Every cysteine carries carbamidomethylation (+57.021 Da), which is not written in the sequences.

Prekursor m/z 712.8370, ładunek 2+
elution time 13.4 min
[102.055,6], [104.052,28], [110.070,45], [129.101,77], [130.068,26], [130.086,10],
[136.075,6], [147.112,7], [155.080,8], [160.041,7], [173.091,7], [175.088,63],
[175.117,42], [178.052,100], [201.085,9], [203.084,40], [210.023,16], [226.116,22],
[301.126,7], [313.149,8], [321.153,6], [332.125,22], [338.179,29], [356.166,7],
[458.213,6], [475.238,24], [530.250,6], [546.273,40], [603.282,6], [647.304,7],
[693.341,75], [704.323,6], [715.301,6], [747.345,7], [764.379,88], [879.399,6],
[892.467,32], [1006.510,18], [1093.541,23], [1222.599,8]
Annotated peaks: {"Imm-E": 102.055, "Imm-M": 104.052, "Imm-H": 110.070, "Imm-Y": 136.075, "int(AE-28)": 173.091, "a(2)": 175.088, "y(1)": 175.117, "int(AE)": 201.085, "b(2)": 203.084, "int(HY)": 301.126, "y(2)-17": 321.153, "b(3)": 332.125, "y(2)": 338.179, "int(FAH)": 356.166, "y(3)-17": 458.213, "y(3)": 475.238, "y(4)": 546.273, "y(10)-17^2": 603.282, "y(5)": 693.341, "parent-17^2": 704.323, "b(7)-17": 715.301, "y(6)-17": 747.345, "y(6)": 764.379, "b(8)": 879.399, "y(7)": 892.467, "y(8)": 1006.510, "y(9)": 1093.541, "y(10)": 1222.599}
Peptide call: MAESNKAFAHYR
How sure: 99%
Monoisotopic mass: 1423.6667 Da
Mass error: -5.1 ppm
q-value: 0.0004
Source protein: Small ribosomal subunit protein uS7 (rspG, Q9L0K4)
Position in protein: 144-155
Organism: Streptomyces coelicolor
Residues the ladder does not order: M1-A2

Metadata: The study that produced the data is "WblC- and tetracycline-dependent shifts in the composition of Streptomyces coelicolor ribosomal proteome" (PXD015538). Sample from Streptomyces coelicolor A3(2). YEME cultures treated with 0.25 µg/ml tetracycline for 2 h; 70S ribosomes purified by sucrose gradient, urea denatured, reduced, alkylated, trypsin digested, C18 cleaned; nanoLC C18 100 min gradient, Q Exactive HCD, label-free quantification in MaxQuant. Cleavage enzyme: trypsin. The instrument was Q Exactive, and the fragmentation method was HCD.